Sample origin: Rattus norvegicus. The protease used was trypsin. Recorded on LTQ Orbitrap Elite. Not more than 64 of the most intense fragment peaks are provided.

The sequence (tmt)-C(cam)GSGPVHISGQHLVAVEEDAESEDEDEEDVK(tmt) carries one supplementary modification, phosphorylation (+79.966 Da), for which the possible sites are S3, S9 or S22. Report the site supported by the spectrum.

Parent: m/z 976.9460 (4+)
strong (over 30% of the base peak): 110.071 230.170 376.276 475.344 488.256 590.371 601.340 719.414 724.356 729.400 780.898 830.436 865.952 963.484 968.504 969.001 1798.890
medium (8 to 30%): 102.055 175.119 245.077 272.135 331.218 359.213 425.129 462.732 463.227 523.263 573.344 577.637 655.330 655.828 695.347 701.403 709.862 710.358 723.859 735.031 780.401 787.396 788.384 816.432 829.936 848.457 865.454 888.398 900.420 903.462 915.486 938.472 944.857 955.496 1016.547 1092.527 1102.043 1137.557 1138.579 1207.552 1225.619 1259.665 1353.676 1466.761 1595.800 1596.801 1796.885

The modification sits at S22, so the peptide is (tmt)-C(cam)GSGPVHISGQHLVAVEEDAES(ph)EDEDEEDVK(tmt). The modification must be on S22, not on S9, to fit b12 2+ at 723.859, b14 2+ at 829.936 and b15 2+ at 865.454. What is seen for b12 2+ at 723.859, b14 2+ at 829.936 and b15 2+ at 865.454 fits S22 and does not fit S3.

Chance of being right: 99%
Matched peaks: 376.28 y1 | 475.34 y2 | 230.17 intact tag | 590.37 y3 | 719.41 y4 | 110.07 Imm-H | 963.48 y6 | 865.95 b15 2+ 13C | 723.86 b12 2+ | 848.46 y5 | 865.45 b15 2+ | 829.94 b14 2+ | 787.40 b6 | 780.40 b13 2+ | 655.83 b11 2+ 13C | 1207.55 y8 | 462.73 b7 2+ | 1092.53 y7 | 655.33 b11 2+ | 701.40 y4-H2O | 102.06 Imm-E | 573.34 y3-NH3